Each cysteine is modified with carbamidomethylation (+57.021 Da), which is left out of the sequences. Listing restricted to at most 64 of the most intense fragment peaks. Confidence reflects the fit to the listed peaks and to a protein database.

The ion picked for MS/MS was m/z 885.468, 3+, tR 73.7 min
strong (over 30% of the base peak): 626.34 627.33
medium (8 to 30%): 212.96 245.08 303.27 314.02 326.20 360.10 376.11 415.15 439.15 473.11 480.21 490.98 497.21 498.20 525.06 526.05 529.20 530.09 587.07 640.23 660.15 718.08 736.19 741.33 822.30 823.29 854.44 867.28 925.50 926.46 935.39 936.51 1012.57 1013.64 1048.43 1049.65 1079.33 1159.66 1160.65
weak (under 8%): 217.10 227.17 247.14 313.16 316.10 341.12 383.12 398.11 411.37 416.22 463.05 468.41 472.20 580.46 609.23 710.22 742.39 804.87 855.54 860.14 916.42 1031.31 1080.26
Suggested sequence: ALTN(-nh3)DPDILLMDEAFSALDPLIRK - 70%
Fragment ions: y5 (626.34); y5 M+1 (627.33); b5 (498.20); y9 (1012.57); b15++ (822.30); y10 (1159.66); y8 (925.50); b10 (1049.65); y6 (741.33); y19++ (1079.33); y7 (854.44); b5-H2O (480.21); y9 M+1 (1013.64); y2 (303.27); y10 M+1 (1160.65); y4 (529.20); y8 M+1 (926.46); y6 M+1 (742.39); y7 M+1 (855.54); y15++ (860.14); y10++ (580.46); b7 (710.22); b4 (383.12); y16++ (916.42)

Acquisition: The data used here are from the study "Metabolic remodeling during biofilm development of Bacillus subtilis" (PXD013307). Species sampled: Bacillus subtilis subsp. subtilis NCIB 3610 = ATCC 6051 = DSM 10. Cell pellets lysed in 6 M guanidine HCl with heating, methanol precipitation, reduction/alkylation (TCEP/CAA) in urea, overnight trypsin digestion, Strata-X desalting; peptides analysed by nanoLC-MS/MS on Orbitrap instruments. The enzyme used for digestion was trypsin. The peptide ions were fragmented by HCD. Low-resolution MS/MS; allow 0.5 m/z on fragment masses.